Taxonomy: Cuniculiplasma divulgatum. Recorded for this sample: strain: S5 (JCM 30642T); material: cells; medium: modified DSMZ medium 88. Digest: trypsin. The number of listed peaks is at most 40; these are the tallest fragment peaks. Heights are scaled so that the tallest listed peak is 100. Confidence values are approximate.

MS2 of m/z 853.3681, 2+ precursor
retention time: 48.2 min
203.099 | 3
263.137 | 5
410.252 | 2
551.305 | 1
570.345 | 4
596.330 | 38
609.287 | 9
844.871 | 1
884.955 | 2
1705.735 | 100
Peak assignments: nothing assigned
Best candidate: unknown
Measured neutral mass: 1704.722 Da